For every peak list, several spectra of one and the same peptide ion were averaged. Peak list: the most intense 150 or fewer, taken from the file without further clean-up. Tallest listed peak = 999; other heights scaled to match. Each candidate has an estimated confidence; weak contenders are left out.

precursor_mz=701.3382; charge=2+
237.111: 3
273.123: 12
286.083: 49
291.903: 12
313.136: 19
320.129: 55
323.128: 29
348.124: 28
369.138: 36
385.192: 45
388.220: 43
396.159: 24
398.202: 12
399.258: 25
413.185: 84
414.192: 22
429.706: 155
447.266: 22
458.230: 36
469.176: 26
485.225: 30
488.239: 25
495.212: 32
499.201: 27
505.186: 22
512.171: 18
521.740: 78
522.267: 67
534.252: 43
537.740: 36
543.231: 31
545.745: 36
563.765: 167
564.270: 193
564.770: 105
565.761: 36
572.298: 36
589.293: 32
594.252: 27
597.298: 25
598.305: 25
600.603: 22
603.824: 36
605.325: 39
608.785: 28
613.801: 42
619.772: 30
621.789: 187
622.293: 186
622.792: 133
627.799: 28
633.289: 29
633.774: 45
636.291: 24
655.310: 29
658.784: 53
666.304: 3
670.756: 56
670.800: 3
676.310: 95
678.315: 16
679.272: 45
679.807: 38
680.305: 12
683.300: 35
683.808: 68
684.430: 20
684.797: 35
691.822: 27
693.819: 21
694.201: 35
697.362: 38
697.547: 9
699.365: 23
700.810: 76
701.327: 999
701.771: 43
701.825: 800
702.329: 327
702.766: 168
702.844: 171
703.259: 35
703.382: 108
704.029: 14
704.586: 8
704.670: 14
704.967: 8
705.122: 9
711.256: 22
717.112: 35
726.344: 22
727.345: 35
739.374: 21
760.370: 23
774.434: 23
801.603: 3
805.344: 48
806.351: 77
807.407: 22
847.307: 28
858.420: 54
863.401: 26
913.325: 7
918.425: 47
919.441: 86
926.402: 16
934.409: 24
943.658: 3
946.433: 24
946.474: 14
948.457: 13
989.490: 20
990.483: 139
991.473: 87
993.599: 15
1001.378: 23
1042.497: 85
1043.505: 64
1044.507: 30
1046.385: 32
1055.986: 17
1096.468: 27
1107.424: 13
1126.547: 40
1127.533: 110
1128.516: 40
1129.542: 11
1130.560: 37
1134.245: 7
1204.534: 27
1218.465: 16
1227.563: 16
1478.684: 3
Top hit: FQHALEAC(cam)GVNR
Chance of being right: 99%
Mods: carbamidomethylation on C8
Molecular formula: C59H92N20O18S
Calculated monoisotopic mass: 1400.6619 Da
Intensity explained: 42%
Backbone bonds with an ion: 8 of 11
Peaks accounted for:
| m/z | ion |
|---|---|
| 701.327 | prec++ |
| 701.825 | prec++ iso1 |
| 702.329 | prec++ iso2 |
| 564.270 | y10++ iso1 |
| 563.765 | y10++ |
| 564.770 | y10++ iso2 |
| 676.310 | y6 |
| 413.185 | b3 |
| 805.344 | y7 |
| 918.425 | y8 |
| 385.192 | a3 |
| 388.220 | y3 |
| 1126.547 | y10 |
| 627.799 | y11++ |
| 499.201 | b9-NH3++ |
| 1096.468 | b10-NH3 |
| 597.298 | b5 |
| 396.159 | b3-NH3 |
| 726.344 | b6 |
| 414.192 | b3 iso1 |
| 989.490 | y9 |
| 1227.563 | b11 |

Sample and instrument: Origin (species): Zea mays. Fragment ions were generated by CID.